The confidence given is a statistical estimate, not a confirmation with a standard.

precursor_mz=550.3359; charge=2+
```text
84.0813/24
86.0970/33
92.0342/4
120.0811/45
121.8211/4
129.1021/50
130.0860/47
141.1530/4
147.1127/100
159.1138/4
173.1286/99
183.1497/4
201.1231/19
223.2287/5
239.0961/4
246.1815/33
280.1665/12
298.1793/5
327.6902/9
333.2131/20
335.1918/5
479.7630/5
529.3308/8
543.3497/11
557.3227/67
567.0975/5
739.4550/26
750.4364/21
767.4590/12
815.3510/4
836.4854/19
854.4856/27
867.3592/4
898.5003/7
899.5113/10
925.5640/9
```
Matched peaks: {"147.1127": "y1", "246.1815": "y2", "333.2131": "y3", "543.3497": "y5", "557.3227": "b4", "327.6902": "b5++", "767.4590": "b6", "854.4856": "b7", "129.1021": "y1-H2O", "130.0860": "y1-NH3", "750.4364": "b6-NH3", "836.4854": "b7-H2O", "529.3308": "a4", "173.1286": "int. IS-CO", "201.1231": "int. IS", "84.0813": "imm(K-NH3)", "86.0970": "imm(L/I)"}
Likeliest peptide: [Carbamyl]-RIMLPISVK (fair)
Precursor neutral mass: 1098.657 Da

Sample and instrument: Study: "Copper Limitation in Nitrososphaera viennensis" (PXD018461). Sample origin: Nitrososphaera viennensis EN76. Conditions of this sample: strain: EN76; material: cells; treatment: copper limitation (TETA chelator); time: 13 days; extract: TRIzol protein extract. Digestion of the proteins employed trypsin. The instrument in this experiment was Q Exactive Plus. Fragment m/z values are singly charged equivalents where a charge could be assigned, and as recorded otherwise.